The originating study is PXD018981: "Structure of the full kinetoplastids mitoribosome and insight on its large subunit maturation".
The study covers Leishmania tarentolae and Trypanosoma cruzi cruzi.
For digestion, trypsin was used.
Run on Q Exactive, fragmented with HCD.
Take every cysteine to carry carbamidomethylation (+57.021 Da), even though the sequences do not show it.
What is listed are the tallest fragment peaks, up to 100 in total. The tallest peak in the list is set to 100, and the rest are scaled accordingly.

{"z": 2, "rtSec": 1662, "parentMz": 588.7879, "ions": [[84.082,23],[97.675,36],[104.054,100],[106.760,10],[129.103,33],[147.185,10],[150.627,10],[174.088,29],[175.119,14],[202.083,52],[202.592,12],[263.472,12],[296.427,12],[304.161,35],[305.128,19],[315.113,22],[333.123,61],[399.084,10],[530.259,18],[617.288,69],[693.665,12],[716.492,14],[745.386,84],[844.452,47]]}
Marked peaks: 84.082 -> immonium K-NH3; 104.054 -> immonium M; 174.088 -> a2; 175.119 -> y1; 202.083 -> b2; 304.161 -> y2; 305.128 -> a3; 315.113 -> b3-H2O; 333.123 -> b3; 530.259 -> y4; 617.288 -> y5; 745.386 -> y6; 844.452 -> y7
Candidate peptides: {"NSMVKSPEER": "99%"}
Modified residues: none
Matched intensity: 77%
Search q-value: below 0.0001
From protein: Uncharacterized protein (LtaPh_2809900, A0A640KKK0)
Protein positions: 170-179
Observed mass: 1175.561 Da